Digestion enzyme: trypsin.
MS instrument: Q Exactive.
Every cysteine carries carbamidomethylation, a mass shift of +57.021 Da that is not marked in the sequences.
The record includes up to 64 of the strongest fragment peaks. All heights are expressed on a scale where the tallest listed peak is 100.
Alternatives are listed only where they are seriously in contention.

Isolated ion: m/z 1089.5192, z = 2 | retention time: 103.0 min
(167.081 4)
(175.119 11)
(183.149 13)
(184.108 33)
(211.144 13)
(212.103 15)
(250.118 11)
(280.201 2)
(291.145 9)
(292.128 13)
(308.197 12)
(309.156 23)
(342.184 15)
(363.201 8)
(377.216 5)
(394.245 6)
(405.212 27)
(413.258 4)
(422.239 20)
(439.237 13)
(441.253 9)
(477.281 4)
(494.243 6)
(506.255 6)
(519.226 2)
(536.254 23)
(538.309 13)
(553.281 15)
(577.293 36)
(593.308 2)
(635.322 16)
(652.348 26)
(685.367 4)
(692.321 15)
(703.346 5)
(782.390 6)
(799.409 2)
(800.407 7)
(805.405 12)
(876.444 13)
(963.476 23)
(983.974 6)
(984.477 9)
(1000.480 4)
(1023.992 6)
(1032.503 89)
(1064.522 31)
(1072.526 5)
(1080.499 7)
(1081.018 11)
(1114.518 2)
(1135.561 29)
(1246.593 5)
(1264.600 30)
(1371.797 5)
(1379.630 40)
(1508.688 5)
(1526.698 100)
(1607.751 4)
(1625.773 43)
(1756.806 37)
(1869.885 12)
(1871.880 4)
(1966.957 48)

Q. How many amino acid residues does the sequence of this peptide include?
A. Number of residues: 20.

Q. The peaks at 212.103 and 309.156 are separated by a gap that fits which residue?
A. Measured gap 97.053 versus residue mass 97.053: a match to proline (P).

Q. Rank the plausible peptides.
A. NPPIMVFDEATSALDATTER
Estimated probability: 99%

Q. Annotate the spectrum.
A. y14 (1526.698); y19^2 (1032.503); y18 (1966.957); y15 (1625.773); y13 (1379.630); y16 (1756.806); y5 (577.293); a2 (184.108); y10 (1064.522); y12 (1264.600); y11 (1135.561); y3 (405.212); b6 (652.348); b3 (309.156); y9 (963.476); b5-17 (536.254); b4 (422.239); b6-17 (635.322); b2 (212.103); b5 (553.281); y6 (692.321); internal PIM (342.184); internal PI-28 (183.149); internal PPIMV (538.309); internal PI (211.144); internal PPIM (439.237); b3-17 (292.128); y8 (876.444); internal PPI (308.197); y17 (1869.885); y7 (805.405); y1 (175.119); p-17^2 (1081.018); b3-18 (291.145); internal PIMV (441.253); y18^2 M+1 (984.477); y18^2 (983.974); y4 (506.255); a4 (394.245); b7-17 (782.390); y19-17^2 (1023.992); y12-18 (1246.593); y14-18 (1508.688); internal PIMVFD (703.346); y15-18 (1607.751); b10 (1114.518)

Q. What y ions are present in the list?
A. y1, y3, y4, y5, y6, y7, y8, y9, y10, y11, y12, y13, y14, y15, y16, y17, y18 and y19.